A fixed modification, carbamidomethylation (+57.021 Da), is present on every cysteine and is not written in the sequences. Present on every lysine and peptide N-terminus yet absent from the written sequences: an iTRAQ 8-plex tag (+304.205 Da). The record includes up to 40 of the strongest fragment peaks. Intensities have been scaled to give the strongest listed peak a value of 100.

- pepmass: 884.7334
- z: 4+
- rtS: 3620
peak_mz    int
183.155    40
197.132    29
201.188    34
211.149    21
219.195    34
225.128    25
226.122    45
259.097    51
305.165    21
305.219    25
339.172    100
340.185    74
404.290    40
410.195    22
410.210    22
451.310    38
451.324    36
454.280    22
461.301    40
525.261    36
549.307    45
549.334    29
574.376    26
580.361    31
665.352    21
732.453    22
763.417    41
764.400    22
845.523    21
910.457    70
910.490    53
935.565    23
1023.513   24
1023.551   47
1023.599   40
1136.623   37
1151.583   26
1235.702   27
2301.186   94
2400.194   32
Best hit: VGLTGLTVAEHFRDAEGQDVLLFVDNIFR [90%]
Chemical formula: C153[13C]7H251N42[15N]O47; Bond coverage: 9 of 28; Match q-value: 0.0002; Observed mass: 3534.904 Da; Stretches of unproven order: V1-G2, T4-G5, L6-E10, H11-D19, V20-L21, V24-D25, N26-R29
Assignments: 2301.186 (b(19)) | 910.490 (y(7)) | 1023.551 (y(8)) | 549.307 (y(4)) | 763.417 (y(6)) | 461.301 (b(2)) | 1235.702 (y(10)) | 574.376 (b(3)) | 764.400 (y(19)^3+) | 732.453 (b(5)) | 305.165 (y(2)-NH3)

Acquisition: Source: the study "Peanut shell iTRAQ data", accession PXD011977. Organism of origin: Arachis hypogaea. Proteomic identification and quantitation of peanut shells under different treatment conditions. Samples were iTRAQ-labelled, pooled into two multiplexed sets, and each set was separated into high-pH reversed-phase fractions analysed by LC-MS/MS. The sample: run type: fraction series; material: shell; extract: high-pH reversed-phase peptide fraction; itraq channels: mixed treatment conditions. Protein cleavage by trypsin. Data were collected on TripleTOF 5600.